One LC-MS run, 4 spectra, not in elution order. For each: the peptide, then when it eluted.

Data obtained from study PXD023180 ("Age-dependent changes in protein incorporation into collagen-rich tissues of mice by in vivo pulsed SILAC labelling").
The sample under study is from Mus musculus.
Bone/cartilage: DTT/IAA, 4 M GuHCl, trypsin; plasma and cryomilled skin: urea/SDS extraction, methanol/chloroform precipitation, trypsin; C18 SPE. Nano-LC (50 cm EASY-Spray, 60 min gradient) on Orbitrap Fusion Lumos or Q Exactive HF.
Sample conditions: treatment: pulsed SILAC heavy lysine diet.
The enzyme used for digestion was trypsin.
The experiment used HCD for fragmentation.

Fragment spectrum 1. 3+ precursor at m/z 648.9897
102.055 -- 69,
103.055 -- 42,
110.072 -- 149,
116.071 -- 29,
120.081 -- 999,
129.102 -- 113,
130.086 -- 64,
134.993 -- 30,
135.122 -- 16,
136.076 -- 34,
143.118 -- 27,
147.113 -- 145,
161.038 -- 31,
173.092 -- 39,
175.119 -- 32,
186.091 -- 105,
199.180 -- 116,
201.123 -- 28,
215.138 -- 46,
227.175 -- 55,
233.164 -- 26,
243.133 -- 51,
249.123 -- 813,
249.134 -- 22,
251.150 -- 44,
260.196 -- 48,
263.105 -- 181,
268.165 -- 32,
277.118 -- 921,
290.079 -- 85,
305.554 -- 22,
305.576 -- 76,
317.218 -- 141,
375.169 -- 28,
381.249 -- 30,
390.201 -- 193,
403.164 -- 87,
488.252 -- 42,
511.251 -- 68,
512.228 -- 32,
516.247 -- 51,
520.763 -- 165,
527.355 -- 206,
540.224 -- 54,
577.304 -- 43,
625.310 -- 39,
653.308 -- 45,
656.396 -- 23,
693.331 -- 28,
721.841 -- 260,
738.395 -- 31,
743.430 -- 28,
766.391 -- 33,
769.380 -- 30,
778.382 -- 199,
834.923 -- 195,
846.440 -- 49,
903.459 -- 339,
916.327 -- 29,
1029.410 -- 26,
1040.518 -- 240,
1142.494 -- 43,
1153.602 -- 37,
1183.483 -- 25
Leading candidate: FELLGCELHGCSEPLGLK
P(correct): 99%
Peak labels: E immonium at 102.055, H immonium at 110.072, F immonium at 120.081, y1-H2O at 129.102, y1-NH3 at 130.086, y1 at 147.113, internal-GC at 161.038, internal-LL-CO at 199.180, internal-EL-CO at 215.138, internal-LL at 227.175, internal-EL at 243.133, a2 at 249.123, internal-LH at 251.150, y2 at 260.196, internal-PLG at 268.165, b2 at 277.118, internal-GCE at 290.079, y3 at 317.218, internal-PLGL at 381.249, b3 at 390.201, internal-LGCE at 403.164, y10++ at 520.763, y5 at 527.355, y11++ at 577.304, y6 at 656.396, y13++ at 693.331, y14++ at 721.841, y7 at 743.430, y15-H2O++ at 769.380, y15++ at 778.382, y16++ at 834.923, y8 at 846.440, y9 at 903.459, y10 at 1040.518, y11 at 1153.602
tR = 56.7 min

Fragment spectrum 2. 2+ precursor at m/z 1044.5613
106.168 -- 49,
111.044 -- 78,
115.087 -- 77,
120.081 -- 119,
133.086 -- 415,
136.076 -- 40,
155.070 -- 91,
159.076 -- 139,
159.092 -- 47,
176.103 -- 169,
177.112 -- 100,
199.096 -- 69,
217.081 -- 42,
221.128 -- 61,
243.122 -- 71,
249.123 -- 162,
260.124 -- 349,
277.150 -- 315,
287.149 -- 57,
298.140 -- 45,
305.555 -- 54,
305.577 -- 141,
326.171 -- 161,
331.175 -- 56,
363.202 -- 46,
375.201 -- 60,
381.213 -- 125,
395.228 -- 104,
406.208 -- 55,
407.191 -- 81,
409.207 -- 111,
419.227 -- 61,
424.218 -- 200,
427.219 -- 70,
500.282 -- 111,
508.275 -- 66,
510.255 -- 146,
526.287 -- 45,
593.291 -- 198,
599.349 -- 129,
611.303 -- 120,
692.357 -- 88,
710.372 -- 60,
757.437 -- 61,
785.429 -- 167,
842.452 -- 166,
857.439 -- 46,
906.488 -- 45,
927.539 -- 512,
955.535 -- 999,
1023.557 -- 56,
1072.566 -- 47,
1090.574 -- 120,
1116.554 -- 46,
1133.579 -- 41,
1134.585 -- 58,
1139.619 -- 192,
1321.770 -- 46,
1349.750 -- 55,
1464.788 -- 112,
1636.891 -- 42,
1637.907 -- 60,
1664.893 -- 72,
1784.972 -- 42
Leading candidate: RITEVWGIPSPIDTVFTR(+0.98)
P(correct): 90%
Peak labels: F immonium at 120.081, y1-NH3 at 159.076, W immonium at 159.092, y1 at 176.103, internal-DT at 217.081, internal-FT-CO at 221.128, internal-FT at 249.123, y2-NH3 at 260.124, y2 at 277.150, internal-PID at 326.171, internal-IPSP at 395.228, y3-H2O at 406.208, y3-NH3 at 407.191, y3 at 424.218, internal-PIDT at 427.219, b4 at 500.282, y9-NH3++ at 510.255, internal-PIDTV at 526.287, b5 at 599.349, internal-PSPIDT at 611.303, a6 at 757.437, b6 at 785.429, b7 at 842.452, b16++ at 906.488, a8 at 927.539, b8 at 955.535, y10-NH3 at 1116.554, y10 at 1133.579, b10 at 1139.619, a12 at 1321.770, b12 at 1349.750, b13 at 1464.788, a15 at 1636.891, a15 isotope at 1637.907, b15 at 1664.893
tR = 69.6 min

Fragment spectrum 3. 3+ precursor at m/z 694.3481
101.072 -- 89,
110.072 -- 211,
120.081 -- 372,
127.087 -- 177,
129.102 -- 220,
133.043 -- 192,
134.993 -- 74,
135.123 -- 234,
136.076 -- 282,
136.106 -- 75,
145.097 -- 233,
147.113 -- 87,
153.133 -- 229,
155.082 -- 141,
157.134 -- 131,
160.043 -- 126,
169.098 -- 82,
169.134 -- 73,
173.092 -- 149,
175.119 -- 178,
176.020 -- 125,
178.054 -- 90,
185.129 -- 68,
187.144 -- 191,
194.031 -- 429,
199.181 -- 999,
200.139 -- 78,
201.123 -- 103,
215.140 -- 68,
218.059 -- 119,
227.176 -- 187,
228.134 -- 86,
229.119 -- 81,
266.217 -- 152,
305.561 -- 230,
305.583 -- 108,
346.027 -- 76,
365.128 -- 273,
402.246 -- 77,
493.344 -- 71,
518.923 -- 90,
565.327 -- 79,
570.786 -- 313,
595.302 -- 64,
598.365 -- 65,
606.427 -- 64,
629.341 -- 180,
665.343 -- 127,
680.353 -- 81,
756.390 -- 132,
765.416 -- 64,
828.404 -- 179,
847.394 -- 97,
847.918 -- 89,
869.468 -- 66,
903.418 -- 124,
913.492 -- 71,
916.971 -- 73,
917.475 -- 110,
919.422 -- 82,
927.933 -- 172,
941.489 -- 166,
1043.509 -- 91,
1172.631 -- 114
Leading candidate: LIC(+57.02)GFMDDC(+57.02)K(+6.02)NDINLLK(+6.02)
P(correct): 99%
Peak labels: F immonium at 120.081, C(cam) immonium at 133.043, y1-H2O at 135.123, y1-NH3 at 136.106, y1 at 153.133, a2 at 199.181, b2 at 227.176, y2 at 266.217, internal-C(+57.02)GF at 365.128, y4 at 493.344, y9++ at 565.327, y5 at 606.427, y11++ at 680.353, y14++ at 847.918, y15-NH3++ at 919.422, y15++ at 927.933
tR = 52.0 min

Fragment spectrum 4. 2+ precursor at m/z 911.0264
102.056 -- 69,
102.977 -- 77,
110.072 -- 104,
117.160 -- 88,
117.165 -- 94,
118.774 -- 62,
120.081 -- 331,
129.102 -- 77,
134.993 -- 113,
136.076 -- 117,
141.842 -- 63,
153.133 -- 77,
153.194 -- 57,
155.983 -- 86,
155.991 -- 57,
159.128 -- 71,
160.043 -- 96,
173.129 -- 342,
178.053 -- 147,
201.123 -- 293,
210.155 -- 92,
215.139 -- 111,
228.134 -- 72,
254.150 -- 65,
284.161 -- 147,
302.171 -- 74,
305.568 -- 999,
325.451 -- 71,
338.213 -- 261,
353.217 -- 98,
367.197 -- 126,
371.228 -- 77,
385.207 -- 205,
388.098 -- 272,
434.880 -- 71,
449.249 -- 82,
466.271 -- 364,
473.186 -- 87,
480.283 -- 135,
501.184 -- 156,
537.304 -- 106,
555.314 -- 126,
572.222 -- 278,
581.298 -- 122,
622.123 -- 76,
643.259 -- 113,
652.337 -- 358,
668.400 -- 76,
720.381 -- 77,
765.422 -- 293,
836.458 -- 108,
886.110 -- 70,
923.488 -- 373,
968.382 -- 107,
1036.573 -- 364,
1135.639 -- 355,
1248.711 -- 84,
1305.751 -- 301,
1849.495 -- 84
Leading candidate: SLTTLGLVISALADQGAGK(+6.02)
P(correct): 99%
Peak labels: y1 at 153.133, a2 at 173.129, b2 at 201.123, y2 at 210.155, internal-LT at 215.139, b3-H2O at 284.161, b3 at 302.171, y4 at 338.213, internal-VISA at 371.228, b4-H2O at 385.207, y5-NH3 at 449.249, y5 at 466.271, b6-H2O at 555.314, y6 at 581.298, y7 at 652.337, b7-H2O at 668.400, y8 at 765.422, y9 at 836.458, y10 at 923.488, y11 at 1036.573, y12 at 1135.639, y13 at 1248.711, y14 at 1305.751
tR = 72.3 min